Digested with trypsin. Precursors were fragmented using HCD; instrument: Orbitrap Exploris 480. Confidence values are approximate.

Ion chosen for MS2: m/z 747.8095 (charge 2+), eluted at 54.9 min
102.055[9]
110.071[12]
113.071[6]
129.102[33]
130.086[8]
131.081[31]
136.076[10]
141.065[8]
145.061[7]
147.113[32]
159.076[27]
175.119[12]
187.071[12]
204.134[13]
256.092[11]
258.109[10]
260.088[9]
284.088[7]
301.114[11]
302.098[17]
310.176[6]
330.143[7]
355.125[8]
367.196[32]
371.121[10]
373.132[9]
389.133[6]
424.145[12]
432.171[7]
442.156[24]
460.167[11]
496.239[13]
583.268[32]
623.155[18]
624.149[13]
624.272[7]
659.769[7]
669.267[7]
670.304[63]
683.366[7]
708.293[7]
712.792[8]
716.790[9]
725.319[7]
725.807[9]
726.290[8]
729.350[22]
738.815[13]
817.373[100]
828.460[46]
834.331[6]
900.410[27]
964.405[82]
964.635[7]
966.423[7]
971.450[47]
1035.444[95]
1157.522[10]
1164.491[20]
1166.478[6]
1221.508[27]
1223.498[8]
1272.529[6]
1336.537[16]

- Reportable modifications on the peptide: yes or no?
  Yes, deamidation on N3 and oxidation on M7.

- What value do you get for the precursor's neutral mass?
  Take the m/z, subtract 1.00728, multiply what remains by 2, and you get 1493.604 Da.

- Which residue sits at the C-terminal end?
  The residue is lysine (K).

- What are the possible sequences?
  ASN[+0.9840]GEAM[+15.9949]FSSEGYK
Match confidence: 99%

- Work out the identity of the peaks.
  817.37 = y7+ | 1035.44 = y9+ | 964.41 = y8+ | 670.30 = y6+ | 971.45 = y9-CH4SO+ | 129.10 = y1-H2O+ | 583.27 = y5+ | 367.20 = y3+ | 147.11 = y1+ | 131.08 = a2+ | 1221.51 = y11+ | 900.41 = y8-CH4SO+ | 159.08 = b2+ | 442.16 = b5-H2O+ | 1164.49 = y10+ | 302.10 = N[+0.9840]GE internal | 1336.54 = y12+ | 496.24 = y4+ | 187.07 = GE internal | 460.17 = b5+ | 256.09 = b3-H2O+ | 258.11 = GEA internal | 136.08 = imm. Y | 102.06 = imm. E | 373.13 = N[+0.9840]GEA internal | 260.09 = SN[+0.9840]G internal | 130.09 = y1-NH3+ | 141.07 = b2-H2O+ | 432.17 = a5+ | 284.09 = N[+0.9840]GE-H2O internal | 659.77 = y12-H2O++ | 1272.53 = y12-CH4SO+ | 310.18 = y2+

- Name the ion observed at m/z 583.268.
  Assignment for m/z 583.268: y5+, i.e. the last 5 residues (SEGYK), charge 1+.

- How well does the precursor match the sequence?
  The error is +4.3 ppm relative to the theoretical m/z of 747.8063.

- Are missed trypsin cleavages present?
  No, none.

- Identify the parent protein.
  DUF1508 domain-containing protein (RL4020, Q1MC22, Rhizobium johnstonii), residues 20 to 33; the same sequence is also encoded elsewhere (other genes: 5).